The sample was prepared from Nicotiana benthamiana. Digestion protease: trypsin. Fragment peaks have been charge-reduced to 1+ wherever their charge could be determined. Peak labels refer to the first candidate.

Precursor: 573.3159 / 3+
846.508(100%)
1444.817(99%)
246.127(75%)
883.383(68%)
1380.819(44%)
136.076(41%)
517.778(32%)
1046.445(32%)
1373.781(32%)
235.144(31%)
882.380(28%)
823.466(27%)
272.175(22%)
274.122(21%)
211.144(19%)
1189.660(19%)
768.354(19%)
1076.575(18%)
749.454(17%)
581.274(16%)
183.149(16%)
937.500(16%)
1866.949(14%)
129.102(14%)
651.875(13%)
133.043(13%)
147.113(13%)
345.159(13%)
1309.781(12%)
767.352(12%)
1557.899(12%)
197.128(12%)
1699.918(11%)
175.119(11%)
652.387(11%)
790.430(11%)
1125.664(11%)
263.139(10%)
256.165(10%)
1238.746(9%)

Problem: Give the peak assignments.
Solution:
1444.817	y13
246.127	a2
1380.819	y13-64
1373.781	y12
274.122	b2
1189.660	y10
1076.575	y9
129.102	y1-18
651.875	y11^2
133.043	a1
147.113	y1
345.159	b3
1309.781	y12-64
1557.899	y14
1125.664	y10-64
256.165	LAA internal
1238.746	y11-64

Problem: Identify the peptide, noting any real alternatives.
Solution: C(+57.02)LAALIVTRPEM(+15.99)LSK
Conf.: 99%

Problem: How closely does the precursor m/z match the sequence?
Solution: Taking 573.3162 as the calculated m/z, the error equals -0.5 ppm.

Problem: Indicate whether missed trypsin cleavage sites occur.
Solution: Count: 0.

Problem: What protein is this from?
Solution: Cullin-associated NEDD8-dissociated protein 1 (LOC104214531, A0A1U7VL03, Nicotiana sylvestris), residues 352 to 366; the same sequence is also encoded elsewhere (other genes: 2).